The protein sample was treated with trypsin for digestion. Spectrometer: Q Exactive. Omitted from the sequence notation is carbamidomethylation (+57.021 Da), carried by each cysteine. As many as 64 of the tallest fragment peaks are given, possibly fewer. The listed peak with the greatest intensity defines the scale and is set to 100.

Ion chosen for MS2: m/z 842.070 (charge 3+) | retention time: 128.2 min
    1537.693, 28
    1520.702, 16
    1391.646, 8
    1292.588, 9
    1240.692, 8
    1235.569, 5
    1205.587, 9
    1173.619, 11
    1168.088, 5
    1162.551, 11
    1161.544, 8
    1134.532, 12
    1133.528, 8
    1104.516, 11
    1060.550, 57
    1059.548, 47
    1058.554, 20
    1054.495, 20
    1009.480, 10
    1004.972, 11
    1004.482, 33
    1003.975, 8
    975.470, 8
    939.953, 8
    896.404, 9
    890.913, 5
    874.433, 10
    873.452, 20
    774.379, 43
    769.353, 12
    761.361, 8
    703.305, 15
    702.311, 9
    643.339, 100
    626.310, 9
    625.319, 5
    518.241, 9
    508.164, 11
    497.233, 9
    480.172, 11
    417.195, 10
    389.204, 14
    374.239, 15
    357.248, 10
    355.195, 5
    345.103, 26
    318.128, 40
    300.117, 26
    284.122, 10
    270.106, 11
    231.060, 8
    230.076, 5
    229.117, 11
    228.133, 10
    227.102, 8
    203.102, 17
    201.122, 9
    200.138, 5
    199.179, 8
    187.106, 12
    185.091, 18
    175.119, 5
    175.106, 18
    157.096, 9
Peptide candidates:
#1 TTDVTGAVELPEGVEMVMPGDNLK with a sodium ion in place of a proton (+21.982 Da); the site is not settled | 0.90
Peak annotations:
internal-GV	157.096
a2	175.106
b2-H2O	185.091
internal-NL-CO	200.138
internal-VT	201.122
b2	203.102
internal-NL	228.133
internal-VE	229.117
internal-DN	230.076
internal-PGD	270.106
b3-H2O	300.117
b3	318.128
y3	374.239
a4	389.204
b4	417.195
internal-PGDNL	497.233
b5	518.241
y6-H2O	625.319
y6-NH3	626.310
y6	643.339
y14++	769.353
y7	774.379
y8	873.452
y17++	939.953
y18++	975.470
y19++	1003.975
y9	1004.482
y20++	1054.495
y10	1133.528
y22++	1161.544
b12	1235.569
b13	1292.588
b14	1391.646
b15	1520.702
y14	1537.693